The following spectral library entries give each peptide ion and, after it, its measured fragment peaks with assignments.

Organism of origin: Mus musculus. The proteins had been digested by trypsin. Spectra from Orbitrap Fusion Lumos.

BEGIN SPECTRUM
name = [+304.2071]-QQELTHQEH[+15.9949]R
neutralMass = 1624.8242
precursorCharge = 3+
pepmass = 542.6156
m/z,Intensity,assignment
110.071,580,imm. H
112.086,90,imm. R-NH3
113.070,43,
115.086,72,
116.070,78,
136.075,45,
155.092,65,
158.092,197,y1-NH3
159.076,45,
175.089,51,
175.113,36,
175.118,577,y1
181.579,51,
195.087,49,
196.071,33,
203.142,70,
217.139,81,
221.102,36,internal TH-H2O
222.087,35,
225.652,70,
230.169,104,
232.140,36,
232.176,32,
239.113,167,internal TH
240.097,105,internal QE-H2O
241.081,100,
248.114,29,
248.193,43,
249.097,61,
258.108,90,internal QE
263.148,139,
266.124,104,internal HQ
294.119,80,
295.193,87,
305.213,237,cleaved tag
311.145,141,y2-NH3
322.240,90,
323.224,44,
328.172,193,y2
344.151,73,
377.156,44,
377.195,999,
388.286,56,
392.246,35,
394.134,56,
405.277,149,a1
410.177,50,
411.161,79,internal QEH[+15.9949]
412.192,69,y6++
433.272,845,b1
446.217,94,
450.298,200,
451.319,57,
457.214,272,y3
463.281,46,
492.222,189,
507.230,96,
533.335,157,a2
548.219,68,internal HQEH[+15.9949]
550.234,103,
551.218,52,
561.330,522,b2
567.262,75,y4-H2O
568.245,141,y4-NH3
585.273,652,y4
589.276,45,
610.336,41,
645.351,31,
662.296,31,
662.378,216,a3
667.278,29,
673.345,30,b3-NH3
687.295,32,
690.372,649,b3
705.305,96,y5-NH3
707.352,43,
708.353,89,
722.331,799,y5
779.347,40,
779.396,33,
803.457,144,b4
806.358,70,y6-NH3
823.378,527,y6
864.396,29,
886.492,87,b5-H2O
904.504,80,b5
910.389,38,
919.441,29,y7-NH3
924.409,180,
926.415,100,
928.421,133,
929.423,296,
936.461,95,y7
937.465,102,y7 M+1
1047.490,62,y8-H2O
1065.502,146,y8
1159.515,37,
1176.547,47,
1193.558,128,y9
1489.488,30,
END SPECTRUM
P(correct): 0.90

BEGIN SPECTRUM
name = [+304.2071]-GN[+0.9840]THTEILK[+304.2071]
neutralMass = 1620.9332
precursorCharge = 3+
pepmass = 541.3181
m/z,Intensity,assignment
110.071,628,imm. H
120.080,36,
136.075,55,
156.076,23,
167.092,20,
173.148,142,
175.119,61,
188.167,270,
193.108,37,
195.087,49,
200.139,50,
203.102,49,internal TE-CO
211.118,26,internal TH-CO
215.139,28,
221.103,57,internal TH-H2O
222.157,22,
228.134,20,
230.170,191,
231.097,120,internal TE
232.176,37,
239.113,197,internal TH
255.145,37,
294.155,19,
305.214,173,cleaved tag
313.173,24,
322.150,58,internal THT-H2O
323.224,82,
327.188,23,
335.233,999,
340.161,44,internal THT
350.252,54,
362.235,84,b1
368.156,22,internal HTE
376.251,26,
379.250,29,
379.263,22,
380.246,54,
388.287,81,
391.169,19,
405.277,20,
418.298,20,
450.316,47,
451.193,37,
451.319,750,y1
469.203,39,internal THTE
476.259,33,
477.262,698,b2
505.291,38,
508.341,28,
515.777,29,
534.283,103,
534.315,55,
550.315,91,a3
559.246,21,
560.299,173,b3-H2O
563.401,23,
564.403,652,y2
577.309,41,b8-H2O++
578.309,854,b3
582.287,21,
594.326,19,
643.347,31,
669.363,79,
671.342,68,
677.487,241,y3
687.373,253,a4
697.357,141,b4-H2O
715.368,538,b4
754.379,29,
770.411,169,
772.389,127,
780.394,35,
788.332,20,
788.421,93,a5
788.518,45,y4-H2O
798.405,488,b5-H2O
806.529,188,y4
816.416,328,b5
873.437,37,
883.422,25,
884.406,18,
899.453,175,
901.432,135,
907.576,157,y5
917.463,105,a6
925.447,22,
927.448,376,b6-H2O
945.458,333,b6
971.550,21,
1012.536,44,
1026.626,49,y6-H2O
1040.531,60,b7-H2O
1044.636,24,y6
1058.542,80,b7
1127.670,27,y7-H2O
1293.686,31,
1309.696,18,
1312.695,22,
1447.806,78,
1464.813,46,
END SPECTRUM
P(correct): 0.99

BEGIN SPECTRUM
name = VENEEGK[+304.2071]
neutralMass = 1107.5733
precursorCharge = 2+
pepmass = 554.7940
m/z,Intensity,assignment
110.071,39,
112.087,13,
138.091,19,
156.102,20,
157.060,39,
158.092,15,
167.081,12,
169.060,13,
171.076,30,
173.149,27,
175.119,38,
181.060,71,
183.112,38,
185.055,36,
194.647,27,
195.076,26,
198.087,26,
199.071,84,
201.123,452,a2
209.055,64,
211.107,12,b2-H2O
213.086,24,
216.097,185,internal EN-CO
217.081,14,
223.071,10,
226.082,286,internal EN-H2O
226.163,49,
227.066,68,
229.118,369,b2
230.170,177,
231.097,15,internal EE-CO
232.176,14,
241.081,61,internal EE-H2O
244.092,251,internal EN
245.076,12,
248.194,19,
254.674,48,
259.092,31,internal EE
292.092,23,
305.214,170,cleaved tag
310.103,62,
310.190,24,
313.139,20,
314.098,32,
337.114,37,
338.098,115,
339.082,24,
343.161,112,b3
355.124,74,internal ENE-H2O
356.108,47,
373.135,74,internal ENE
388.287,144,
388.708,19,
403.124,20,
409.171,15,
421.134,34,
427.181,18,
439.145,18,
444.208,18,a4
449.131,14,
451.319,267,y1
457.156,15,
472.203,19,b4
490.329,19,y2-H2O
507.338,17,
508.340,999,y2
518.324,13,
572.699,14,
590.710,11,
619.372,163,y3-H2O
637.383,440,y3
647.367,23,
730.403,23,
748.414,66,y4-H2O
766.425,111,y4
776.408,70,
863.440,29,y5-NH3
880.466,61,y5
951.588,14,
952.592,16,
953.430,15,
953.597,34,
991.497,15,y6-H2O
992.482,15,y6-NH3
1020.477,27,
END SPECTRUM
P(correct): 0.98